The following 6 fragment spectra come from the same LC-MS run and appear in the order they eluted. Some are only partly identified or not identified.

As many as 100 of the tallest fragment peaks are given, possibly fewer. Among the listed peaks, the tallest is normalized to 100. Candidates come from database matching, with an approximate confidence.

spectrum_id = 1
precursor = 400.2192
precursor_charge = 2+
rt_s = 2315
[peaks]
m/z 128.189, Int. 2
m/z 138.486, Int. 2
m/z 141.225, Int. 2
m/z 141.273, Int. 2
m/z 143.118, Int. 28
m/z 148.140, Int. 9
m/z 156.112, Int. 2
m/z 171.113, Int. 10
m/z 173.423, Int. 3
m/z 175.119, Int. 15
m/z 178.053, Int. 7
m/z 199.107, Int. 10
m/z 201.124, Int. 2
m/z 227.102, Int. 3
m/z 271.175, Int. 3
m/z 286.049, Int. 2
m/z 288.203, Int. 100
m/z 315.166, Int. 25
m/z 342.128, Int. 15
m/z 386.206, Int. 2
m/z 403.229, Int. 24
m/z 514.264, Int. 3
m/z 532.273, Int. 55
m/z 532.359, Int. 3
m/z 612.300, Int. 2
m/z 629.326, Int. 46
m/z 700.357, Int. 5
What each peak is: 175.119 is y1 +R, 288.203 is y2 +L, 403.229 is y3 +D, 532.273 is y4 +E, 629.326 is y5 +P, 315.166 is y5(2+), 700.357 is y6 +A, 171.113 is b2 +VA, 271.175 is y2-NH3, 386.206 is y3-NH3, 514.264 is y4-H2O, 612.300 is y5-NH3, 143.118 is a2, 199.107 is internal-PE-CO, 227.102 is internal-PE, 342.128 is internal-PED
Candidate: VAPEDLR
Confidence in the match: secure
Next best: none in contention
Formula: C34H58N10O12 | Theoretical neutral mass: 798.4236 Da | Mass error: +0.3 ppm | Bonds covered: 6 of 6 | From protein: Protein arginine N-methyltransferase 5 (PRMT5, O14744) | Residues: 158-164 | Species: Homo sapiens | Specificity: one end was not made by the enzyme | Order not fixed by the main ion series: none

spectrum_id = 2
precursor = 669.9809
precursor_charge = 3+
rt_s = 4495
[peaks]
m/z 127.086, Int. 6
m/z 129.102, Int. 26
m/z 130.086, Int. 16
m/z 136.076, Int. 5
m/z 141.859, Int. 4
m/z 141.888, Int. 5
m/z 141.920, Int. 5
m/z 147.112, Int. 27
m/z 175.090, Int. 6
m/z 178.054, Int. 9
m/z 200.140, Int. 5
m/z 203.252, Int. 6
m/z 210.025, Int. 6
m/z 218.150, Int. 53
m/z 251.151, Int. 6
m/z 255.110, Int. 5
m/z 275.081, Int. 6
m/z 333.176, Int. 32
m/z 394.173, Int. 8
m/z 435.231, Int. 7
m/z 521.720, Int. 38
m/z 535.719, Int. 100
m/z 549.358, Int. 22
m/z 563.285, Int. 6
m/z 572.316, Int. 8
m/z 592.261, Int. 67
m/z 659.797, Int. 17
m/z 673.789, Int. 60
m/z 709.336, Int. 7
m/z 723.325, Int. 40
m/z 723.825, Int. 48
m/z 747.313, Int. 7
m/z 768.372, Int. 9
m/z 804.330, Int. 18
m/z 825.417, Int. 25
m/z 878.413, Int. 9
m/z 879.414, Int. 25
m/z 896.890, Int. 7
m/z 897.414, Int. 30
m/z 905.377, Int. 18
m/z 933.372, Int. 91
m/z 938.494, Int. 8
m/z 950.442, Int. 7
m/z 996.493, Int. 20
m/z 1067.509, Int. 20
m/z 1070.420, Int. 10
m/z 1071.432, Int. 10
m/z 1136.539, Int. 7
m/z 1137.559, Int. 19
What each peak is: 147.112 is y1 +K, 218.150 is y2 +A, 333.176 is y3 +N(+0.98), 563.285 is y5 +MV, 825.417 is y7 +YV, 938.494 is y8 +L, 747.313 is b6, 804.330 is b7 +G, 933.372 is b8 +E, 1070.420 is b9 +H, 535.719 is b9(2+), 592.261 is b10(2+) +L, 673.789 is b11(2+) +Y, 723.325 is b12(2+) +V, 129.102 is y1-H2O, 130.086 is y1-NH3, 200.140 is y2-H2O, 255.110 is b2-NH3, 905.377 is a8, 251.151 is internal-HL, 136.076 is imm Y, 723.825 is b12(2+) iso1, 1071.432 is b9 iso1
Candidate: DRSDC(+57.02)LGEHLYVMVN(+0.98)AK
Confidence in the match: secure
Next best: none in contention
Formula: C84H134N24O29S2 | Theoretical neutral mass: 2006.9190 Da | Mass error: +0.9 ppm | Bonds covered: 10 of 16 | From protein: Methylosome subunit pICln (CLNS1A, P54105) | Residues: 69-85 | Species: Homo sapiens | Order not fixed by the main ion series: D1-L6, M13-V14

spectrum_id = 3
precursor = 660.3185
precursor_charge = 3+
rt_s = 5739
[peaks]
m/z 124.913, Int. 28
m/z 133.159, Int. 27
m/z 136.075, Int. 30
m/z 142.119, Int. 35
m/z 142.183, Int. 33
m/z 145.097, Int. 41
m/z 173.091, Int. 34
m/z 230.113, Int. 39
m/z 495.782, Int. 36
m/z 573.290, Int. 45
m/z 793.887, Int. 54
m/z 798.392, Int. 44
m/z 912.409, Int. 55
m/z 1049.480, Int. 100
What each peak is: 912.409 is y7, 1049.480 is y8 +H, 793.887 is y13(2+), 173.091 is b2 +TA, 230.113 is b3 +G, 145.097 is a2, 136.075 is imm Y
Candidate: TAGYPNVNIHN(+0.98)FTTSWR
Confidence in the match: uncertain
Next best: none in contention

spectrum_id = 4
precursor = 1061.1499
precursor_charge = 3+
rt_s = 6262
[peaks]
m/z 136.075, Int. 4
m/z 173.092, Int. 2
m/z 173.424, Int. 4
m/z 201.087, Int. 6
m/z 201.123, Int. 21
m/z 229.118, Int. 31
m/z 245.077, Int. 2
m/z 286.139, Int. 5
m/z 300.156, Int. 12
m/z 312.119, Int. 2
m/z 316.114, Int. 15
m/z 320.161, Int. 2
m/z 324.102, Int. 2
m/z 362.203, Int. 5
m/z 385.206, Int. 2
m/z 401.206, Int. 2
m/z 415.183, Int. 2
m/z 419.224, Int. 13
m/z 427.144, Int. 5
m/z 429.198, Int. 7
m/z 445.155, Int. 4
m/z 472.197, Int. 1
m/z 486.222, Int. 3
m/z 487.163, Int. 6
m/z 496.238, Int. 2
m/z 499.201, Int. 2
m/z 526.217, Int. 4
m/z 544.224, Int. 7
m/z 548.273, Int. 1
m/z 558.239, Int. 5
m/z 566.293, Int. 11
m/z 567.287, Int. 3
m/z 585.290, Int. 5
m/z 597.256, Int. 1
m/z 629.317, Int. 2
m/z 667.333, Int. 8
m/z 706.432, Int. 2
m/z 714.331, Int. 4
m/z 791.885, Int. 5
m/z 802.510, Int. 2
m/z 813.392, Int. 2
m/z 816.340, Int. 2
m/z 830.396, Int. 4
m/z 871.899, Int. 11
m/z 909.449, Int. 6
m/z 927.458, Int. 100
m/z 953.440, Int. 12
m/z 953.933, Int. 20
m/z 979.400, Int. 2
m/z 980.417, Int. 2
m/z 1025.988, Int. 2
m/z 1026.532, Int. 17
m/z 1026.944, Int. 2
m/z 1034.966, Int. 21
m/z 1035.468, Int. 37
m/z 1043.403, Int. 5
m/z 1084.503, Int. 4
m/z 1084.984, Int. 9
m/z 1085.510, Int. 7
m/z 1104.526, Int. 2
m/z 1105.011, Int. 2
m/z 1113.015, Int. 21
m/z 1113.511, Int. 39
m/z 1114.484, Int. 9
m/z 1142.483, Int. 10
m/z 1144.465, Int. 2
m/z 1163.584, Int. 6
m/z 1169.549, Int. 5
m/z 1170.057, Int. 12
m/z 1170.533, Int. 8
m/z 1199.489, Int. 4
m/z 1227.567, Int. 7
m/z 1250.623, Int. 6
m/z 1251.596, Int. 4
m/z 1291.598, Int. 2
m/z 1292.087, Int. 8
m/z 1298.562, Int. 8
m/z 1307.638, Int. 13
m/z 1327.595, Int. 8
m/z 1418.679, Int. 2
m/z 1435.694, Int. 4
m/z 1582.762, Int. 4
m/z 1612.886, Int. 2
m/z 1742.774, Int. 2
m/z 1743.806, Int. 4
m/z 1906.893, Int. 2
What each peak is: 1104.526 is y8-NH3, 1418.679 is y11-NH3, 136.075 is imm Y
Candidate: PYEC(+57.02)SEC(+57.02)GRAFSQSSNLSQHQRIHM(+15.99)R
Confidence in the match: outside chance
Next best: none in contention

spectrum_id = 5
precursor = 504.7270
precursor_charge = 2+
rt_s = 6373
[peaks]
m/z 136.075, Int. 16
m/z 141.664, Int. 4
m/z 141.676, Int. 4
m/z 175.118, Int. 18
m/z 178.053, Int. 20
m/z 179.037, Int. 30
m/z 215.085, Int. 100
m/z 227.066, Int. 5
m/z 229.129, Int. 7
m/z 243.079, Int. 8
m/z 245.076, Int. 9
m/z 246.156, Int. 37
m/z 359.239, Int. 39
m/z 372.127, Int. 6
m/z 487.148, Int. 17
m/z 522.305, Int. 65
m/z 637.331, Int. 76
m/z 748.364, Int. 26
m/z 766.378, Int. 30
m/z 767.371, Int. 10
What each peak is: 175.118 is y1 +R, 246.156 is y2 +A, 359.239 is y3 +L, 522.305 is y4 +Y, 637.331 is y5 +D, 766.378 is y6 +E, 243.079 is b2 +C(+39.99)V, 372.127 is b3 +E, 487.148 is b4 +D, 229.129 is y2-NH3, 748.364 is y6-H2O, 215.085 is a2, 227.066 is internal-ED-H2O, 245.076 is internal-ED, 136.075 is imm Y
Candidate: C(+39.99)VEDYLAR
Confidence in the match: favoured
Next best: none in contention

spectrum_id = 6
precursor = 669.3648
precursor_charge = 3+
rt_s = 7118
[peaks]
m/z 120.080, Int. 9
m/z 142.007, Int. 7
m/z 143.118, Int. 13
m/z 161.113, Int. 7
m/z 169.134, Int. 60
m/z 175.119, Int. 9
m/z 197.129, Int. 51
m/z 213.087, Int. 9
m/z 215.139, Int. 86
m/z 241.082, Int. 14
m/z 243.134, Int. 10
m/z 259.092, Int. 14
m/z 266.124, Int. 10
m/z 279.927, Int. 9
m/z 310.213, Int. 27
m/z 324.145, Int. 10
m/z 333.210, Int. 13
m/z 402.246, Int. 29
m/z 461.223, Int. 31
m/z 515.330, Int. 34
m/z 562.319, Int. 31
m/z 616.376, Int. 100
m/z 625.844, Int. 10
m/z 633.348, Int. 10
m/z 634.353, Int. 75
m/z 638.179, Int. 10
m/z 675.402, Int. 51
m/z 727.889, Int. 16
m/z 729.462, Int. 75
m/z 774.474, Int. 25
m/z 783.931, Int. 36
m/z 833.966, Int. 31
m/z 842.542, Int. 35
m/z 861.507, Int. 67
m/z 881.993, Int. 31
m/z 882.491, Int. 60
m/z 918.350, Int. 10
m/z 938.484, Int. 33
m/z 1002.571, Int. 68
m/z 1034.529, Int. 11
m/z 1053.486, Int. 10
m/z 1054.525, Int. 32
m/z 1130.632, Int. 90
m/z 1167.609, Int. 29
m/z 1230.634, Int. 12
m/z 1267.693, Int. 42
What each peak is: 175.119 is y1 +R, 402.246 is y3 +VQ, 515.330 is y4 +L, 616.376 is y5 +T, 729.462 is y6 +L, 842.542 is y7 +L, 1002.571 is y8 +C(+57.02), 1130.632 is y9 +Q, 1267.693 is y10 +H, 634.353 is y10(2+), 783.931 is y12(2+) +LW, 881.993 is y14(2+) +PV, 243.134 is b2 +EL, 625.844 is y10-NH3(2+), 215.139 is a2, 169.134 is internal-PV-CO, 197.129 is internal-PV, 266.124 is internal-HQ, 310.213 is internal-LPV, 324.145 is internal-WH, 633.348 is internal-PVLWH, 882.491 is y14(2+) iso1
Candidate: ELPVLWHQC(+57.02)LLTLVQR picked at isotope +1
Confidence in the match: uncertain
Next best: none in contention

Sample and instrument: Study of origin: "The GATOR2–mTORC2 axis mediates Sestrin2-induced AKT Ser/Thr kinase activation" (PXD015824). The specimen is from Homo sapiens. HepG2 lysates (CHAPS buffer) Flag-bead pull-down, on-bead reduction, alkylation, trypsin digestion, C18 desalting; nano-LC on 50 cm PepMap C18, 180 min gradient; Orbitrap Fusion, data-dependent CID MS/MS, top speed. Sample conditions: strain: HepG2; material: cell lysate; extract: anti-Flag pull-down; time: 24 h after adenovirus. Protein cleavage by trypsin. Precursors were fragmented using HCD; instrument: Orbitrap Fusion.